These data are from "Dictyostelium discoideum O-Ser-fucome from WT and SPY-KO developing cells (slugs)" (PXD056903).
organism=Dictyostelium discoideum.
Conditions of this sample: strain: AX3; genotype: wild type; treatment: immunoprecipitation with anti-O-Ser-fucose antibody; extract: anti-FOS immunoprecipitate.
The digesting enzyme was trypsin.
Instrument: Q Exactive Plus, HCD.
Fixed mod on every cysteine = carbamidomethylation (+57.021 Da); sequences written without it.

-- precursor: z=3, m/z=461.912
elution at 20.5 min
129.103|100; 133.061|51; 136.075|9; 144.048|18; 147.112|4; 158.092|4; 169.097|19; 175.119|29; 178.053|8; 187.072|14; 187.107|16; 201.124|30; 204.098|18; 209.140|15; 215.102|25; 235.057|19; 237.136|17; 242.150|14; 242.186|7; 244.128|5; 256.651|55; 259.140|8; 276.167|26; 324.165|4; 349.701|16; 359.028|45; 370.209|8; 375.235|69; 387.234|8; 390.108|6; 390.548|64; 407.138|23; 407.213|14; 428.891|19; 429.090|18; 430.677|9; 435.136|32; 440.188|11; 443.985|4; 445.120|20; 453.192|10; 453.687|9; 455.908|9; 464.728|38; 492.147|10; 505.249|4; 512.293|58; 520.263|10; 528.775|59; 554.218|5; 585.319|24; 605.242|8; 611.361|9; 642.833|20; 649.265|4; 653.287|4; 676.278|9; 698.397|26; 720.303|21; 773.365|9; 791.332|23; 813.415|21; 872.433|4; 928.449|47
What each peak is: 175.119 (y1); 276.167 (y2); 375.235 (y3); 512.293 (y4); 256.651 (y4²⁺); 611.361 (y5); 698.397 (y6); 349.701 (y6²⁺); 813.415 (y7); 407.213 (y7²⁺); 928.449 (y8); 464.728 (y8²⁺); 528.775 (y9²⁺); 585.319 (y10²⁺); 390.548 (y10³⁺); 642.833 (y11²⁺); 428.891 (y11³⁺); 215.102 (b2); 773.365 (b7); 872.433 (b8); 505.249 (b9²⁺); 158.092 (y1-NH3); 259.140 (y2-NH3); 520.263 (y9-NH3²⁺); 187.107 (a2); 455.908 (p-H2O³⁺); 201.124 (int(VT)); 209.140 (int(VH-CO)); 237.136 (int(VH)); 242.186 (int(IK)); 244.128 (int(KD)); 324.165 (int(SVH))
Best hit: VDIKDDSVHVTR 0.99
Elemental formula: C58H98N18O21
Calculated monoisotopic mass: 1382.7154 Da
Share of listed intensity explained: 58%
Cleavages seen: 11 of 11
Protein match: Electron transfer flavoprotein subunit beta (etfb, Q54YZ4)
Organism: Dictyostelium discoideum
Residues whose order the peaks leave open: none